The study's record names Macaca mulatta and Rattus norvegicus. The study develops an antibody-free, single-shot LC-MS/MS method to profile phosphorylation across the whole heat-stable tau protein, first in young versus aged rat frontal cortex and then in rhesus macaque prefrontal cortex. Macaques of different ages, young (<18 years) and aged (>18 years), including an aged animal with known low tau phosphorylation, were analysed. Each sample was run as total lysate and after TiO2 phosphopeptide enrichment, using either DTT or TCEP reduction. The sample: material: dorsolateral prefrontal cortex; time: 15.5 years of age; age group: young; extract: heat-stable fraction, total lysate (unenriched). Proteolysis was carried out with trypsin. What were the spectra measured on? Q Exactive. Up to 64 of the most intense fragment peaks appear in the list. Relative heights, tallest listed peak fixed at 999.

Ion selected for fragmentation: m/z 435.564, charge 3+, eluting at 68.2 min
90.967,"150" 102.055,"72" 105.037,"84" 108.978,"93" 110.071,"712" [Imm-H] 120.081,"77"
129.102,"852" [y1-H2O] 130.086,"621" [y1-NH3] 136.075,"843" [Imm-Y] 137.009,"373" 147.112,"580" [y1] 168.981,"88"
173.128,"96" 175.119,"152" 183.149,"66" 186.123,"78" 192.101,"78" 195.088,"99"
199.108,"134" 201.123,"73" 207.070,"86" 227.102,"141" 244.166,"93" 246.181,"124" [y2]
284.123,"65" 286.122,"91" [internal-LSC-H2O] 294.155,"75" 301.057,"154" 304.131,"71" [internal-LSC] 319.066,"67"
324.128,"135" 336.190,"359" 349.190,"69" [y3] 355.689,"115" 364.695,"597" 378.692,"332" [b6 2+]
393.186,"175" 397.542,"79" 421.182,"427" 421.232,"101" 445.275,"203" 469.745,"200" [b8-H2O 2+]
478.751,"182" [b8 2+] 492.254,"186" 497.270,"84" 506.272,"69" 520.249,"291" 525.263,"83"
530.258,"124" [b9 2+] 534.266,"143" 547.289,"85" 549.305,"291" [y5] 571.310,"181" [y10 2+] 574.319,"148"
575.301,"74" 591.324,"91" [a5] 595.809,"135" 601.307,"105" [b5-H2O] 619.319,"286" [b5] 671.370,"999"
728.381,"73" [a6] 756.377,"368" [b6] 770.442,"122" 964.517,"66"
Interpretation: YTRPTHLSCVK (almost certain)
Modifications: none
Molecular formula: C57H93N17O16S
Explained intensity: 47%
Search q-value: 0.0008
Observed mass: 1303.670 Da
Order not fixed by the main ion series: T2-T5, L7-S8